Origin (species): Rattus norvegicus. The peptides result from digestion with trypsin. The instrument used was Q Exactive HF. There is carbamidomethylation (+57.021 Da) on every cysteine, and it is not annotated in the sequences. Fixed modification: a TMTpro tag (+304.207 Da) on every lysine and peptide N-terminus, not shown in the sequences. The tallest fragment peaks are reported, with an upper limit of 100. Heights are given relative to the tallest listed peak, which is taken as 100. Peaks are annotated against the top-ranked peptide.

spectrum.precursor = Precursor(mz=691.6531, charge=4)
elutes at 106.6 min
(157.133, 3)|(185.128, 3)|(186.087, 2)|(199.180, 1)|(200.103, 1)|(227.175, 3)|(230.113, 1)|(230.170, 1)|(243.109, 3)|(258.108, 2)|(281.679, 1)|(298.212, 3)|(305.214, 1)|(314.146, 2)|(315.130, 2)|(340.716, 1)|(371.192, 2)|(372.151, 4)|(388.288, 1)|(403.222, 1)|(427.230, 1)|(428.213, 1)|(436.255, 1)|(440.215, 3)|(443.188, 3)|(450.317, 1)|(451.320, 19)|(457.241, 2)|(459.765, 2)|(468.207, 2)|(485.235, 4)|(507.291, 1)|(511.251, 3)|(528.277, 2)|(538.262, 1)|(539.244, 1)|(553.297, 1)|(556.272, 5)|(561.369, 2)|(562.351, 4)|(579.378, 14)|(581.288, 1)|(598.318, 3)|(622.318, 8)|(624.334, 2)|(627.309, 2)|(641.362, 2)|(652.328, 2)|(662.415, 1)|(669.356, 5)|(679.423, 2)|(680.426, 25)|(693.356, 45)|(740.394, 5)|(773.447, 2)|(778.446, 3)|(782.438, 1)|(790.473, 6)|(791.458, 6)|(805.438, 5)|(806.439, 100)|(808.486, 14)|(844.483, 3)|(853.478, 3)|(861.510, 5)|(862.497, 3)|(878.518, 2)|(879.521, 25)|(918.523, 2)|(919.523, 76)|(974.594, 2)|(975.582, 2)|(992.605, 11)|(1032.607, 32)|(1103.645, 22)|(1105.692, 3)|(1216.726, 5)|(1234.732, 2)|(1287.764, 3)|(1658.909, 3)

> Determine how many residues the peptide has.
It contains 21 residues.

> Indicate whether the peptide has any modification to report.
No, nothing to report.

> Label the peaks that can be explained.
157.133 int(AI-CO)
185.128 int(AI)
186.087 int(GQ)
199.180 int(II-CO)
200.103 int(AQ)
227.175 int(II)
230.113 int(QT)
243.109 int(GGQ)
258.108 int(QE)
281.679 y2-NH3 2+
298.212 int(AII)
305.214 whole tag
314.146 int(AGGQ)
315.130 int(GQE)
340.716 y3 2+
371.192 int(QEL)
372.151 int(GGQE)
428.213 int(GQEL)
436.255 b1
451.320 y1
507.291 b2
561.369 y2-H2O
562.351 y2-NH3
579.378 y2
622.318 b3
662.415 y3-H2O
680.426 y3
693.356 b4
778.446 a5
790.473 y4-H2O
791.458 y4-NH3
806.439 b5
808.486 y4
861.510 y5-H2O
862.497 y5-NH3
879.521 y5
919.523 b6
974.594 y6-H2O
975.582 y6-NH3
992.605 y6
1032.607 b7
1103.645 b8
1105.692 y7
1216.726 b9
1234.732 y8
1287.764 b10
1658.909 b14

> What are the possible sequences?
MADAIILAIAGGQELLAQTQK, probability 0.99

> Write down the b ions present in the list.
b1, b2, b3, b4, b5, b6, b7, b8, b9, b10 and b14.

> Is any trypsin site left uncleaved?
Missed cleavages: none.